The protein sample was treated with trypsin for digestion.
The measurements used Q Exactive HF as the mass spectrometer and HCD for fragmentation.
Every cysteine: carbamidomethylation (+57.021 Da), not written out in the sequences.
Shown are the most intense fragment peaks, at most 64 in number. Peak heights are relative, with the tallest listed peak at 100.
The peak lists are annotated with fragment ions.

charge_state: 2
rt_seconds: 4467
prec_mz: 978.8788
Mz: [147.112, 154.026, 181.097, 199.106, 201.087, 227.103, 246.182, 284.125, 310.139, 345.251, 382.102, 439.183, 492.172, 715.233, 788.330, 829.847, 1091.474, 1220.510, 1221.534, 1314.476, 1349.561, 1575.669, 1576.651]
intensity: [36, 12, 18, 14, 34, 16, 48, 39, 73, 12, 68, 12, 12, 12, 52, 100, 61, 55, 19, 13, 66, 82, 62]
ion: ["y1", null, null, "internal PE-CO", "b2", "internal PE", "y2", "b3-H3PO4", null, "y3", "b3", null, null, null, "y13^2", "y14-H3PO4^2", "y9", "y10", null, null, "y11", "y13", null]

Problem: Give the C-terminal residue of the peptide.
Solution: K = lysine.

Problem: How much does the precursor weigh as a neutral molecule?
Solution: First m/z − 1.00728, then × 2: 1955.743 Da.

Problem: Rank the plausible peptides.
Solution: AET(+79.97)PEEEDDEEEEVVK
ID confidence: 0.99

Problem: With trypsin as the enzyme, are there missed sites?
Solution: There are none.